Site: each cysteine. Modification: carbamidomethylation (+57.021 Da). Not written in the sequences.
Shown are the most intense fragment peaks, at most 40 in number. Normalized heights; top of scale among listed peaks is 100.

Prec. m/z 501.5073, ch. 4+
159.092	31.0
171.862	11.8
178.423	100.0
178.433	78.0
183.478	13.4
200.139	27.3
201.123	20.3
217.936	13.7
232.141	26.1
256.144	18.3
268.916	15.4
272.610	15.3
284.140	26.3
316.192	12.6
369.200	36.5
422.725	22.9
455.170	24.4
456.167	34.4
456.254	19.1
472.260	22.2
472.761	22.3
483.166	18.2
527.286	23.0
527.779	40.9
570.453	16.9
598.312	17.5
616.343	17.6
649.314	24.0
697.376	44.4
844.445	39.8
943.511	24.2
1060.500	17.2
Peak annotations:
- 232.141: y2
- 369.200: y3
- 697.376: y6
- 844.445: y7
- 422.725: y7++
- 943.511: y8
- 472.260: y8++
- 200.139: b2
- 649.314: b6
- 1060.500: b9
- 527.286: y9-H2O++
- 527.779: y9-NH3++
- 256.144: internal PW-CO
- 284.140: internal PW
- 159.092: W immonium
- 472.761: y8++ M+1
First choice: AKMGNFPWQVFTNIHGR (0.90)
Modifications: none
Formula: C92H135N27O22S
Theoretical neutral mass: 2001.9996 Da
Precursor error: +0.3 ppm
Matched intensity: 51%
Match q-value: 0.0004
Taxon: Homo sapiens
Order not shown by the fragments: A1-K2, M3-F6, P7-Q9, T12-I14, G16-R17

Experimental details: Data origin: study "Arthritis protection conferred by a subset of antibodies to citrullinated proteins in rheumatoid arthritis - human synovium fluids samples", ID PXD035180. The sample was taken from Homo sapiens. Sample conditions: material: synovial fluid, immunoprecipitated; clinical group: rheumatoid arthritis. Enzyme used for proteolysis: trypsin. Instrument: Orbitrap Fusion Lumos; fragmentation: HCD.